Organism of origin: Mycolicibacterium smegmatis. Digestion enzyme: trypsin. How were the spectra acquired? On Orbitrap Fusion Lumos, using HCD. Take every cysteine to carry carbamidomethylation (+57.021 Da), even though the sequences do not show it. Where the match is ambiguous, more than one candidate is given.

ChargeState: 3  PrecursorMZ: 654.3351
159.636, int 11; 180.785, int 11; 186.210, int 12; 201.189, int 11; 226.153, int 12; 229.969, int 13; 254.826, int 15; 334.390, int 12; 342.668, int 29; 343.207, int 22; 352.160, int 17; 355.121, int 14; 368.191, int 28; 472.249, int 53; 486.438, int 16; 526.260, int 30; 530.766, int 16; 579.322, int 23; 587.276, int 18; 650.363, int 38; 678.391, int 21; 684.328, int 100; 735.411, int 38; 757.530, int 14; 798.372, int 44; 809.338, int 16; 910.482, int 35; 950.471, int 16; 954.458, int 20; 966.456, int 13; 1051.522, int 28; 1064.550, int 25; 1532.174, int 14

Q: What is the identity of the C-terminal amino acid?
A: The residue is arginine (R).

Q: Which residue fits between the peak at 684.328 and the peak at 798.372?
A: A difference of 114.044 is observed; it matches asparagine (N), residue mass 114.043.

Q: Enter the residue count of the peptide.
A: It has 18 residues.

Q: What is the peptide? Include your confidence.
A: KVFGFAPYPGVNPDEPAR (confident)

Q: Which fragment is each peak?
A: 342.668 y6^2; 343.207 y3; 368.191 PGVN internal; 472.249 y4; 526.260 y10^2; 579.322 b5; 587.276 y5; 650.363 b6; 684.328 y6; 798.372 y7; 910.482 b8; 954.458 y9; 1064.550 b10

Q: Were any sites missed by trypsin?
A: 1 left uncut: after K1.

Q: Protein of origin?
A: Sugar-binding lipoprotein LpqY (lpqY, I7FRI8), residues 332 to 349 (shared; other genes: 1).

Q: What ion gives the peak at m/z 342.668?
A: m/z 342.668 = y6^2; the last 6 residues (PDEPAR), charge 2+.